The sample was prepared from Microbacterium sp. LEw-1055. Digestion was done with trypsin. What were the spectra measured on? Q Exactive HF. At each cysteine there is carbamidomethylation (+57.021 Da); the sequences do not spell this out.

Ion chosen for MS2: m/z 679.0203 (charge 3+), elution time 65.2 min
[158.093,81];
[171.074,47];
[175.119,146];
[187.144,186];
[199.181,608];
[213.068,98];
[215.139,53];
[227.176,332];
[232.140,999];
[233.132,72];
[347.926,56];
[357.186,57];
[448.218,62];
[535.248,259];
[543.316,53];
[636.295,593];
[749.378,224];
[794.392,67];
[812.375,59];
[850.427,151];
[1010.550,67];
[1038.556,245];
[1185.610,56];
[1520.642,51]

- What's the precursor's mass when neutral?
  Result 2034.039 Da; calc: (m/z − 1.00728) × 3.

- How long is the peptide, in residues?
  19 residues long.

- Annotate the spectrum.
  175.119: y1, 232.140: y2, 448.218: y4, 535.248: y5, 636.295: y6, 749.378: y7, 850.427: y8, 227.176: b2, 1038.556: b10, 158.093: y1-NH3, 199.181: a2, 187.144: internal-TL-CO, 215.139: internal-TL, 357.186: internal-AER

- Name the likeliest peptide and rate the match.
  ILAERPAGTEFTLTSTDGR - 0.99

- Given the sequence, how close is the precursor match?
  That is an error of +0.4 ppm, since the calculated m/z is 679.0200.

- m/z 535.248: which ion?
  m/z 535.248: y5, the last 5 residues (STDGR), charge 1+.

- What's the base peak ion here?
  For m/z 232.140, the assignment is y2: the last 2 residues (GR), charge 1+.

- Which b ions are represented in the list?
  b2 and b10.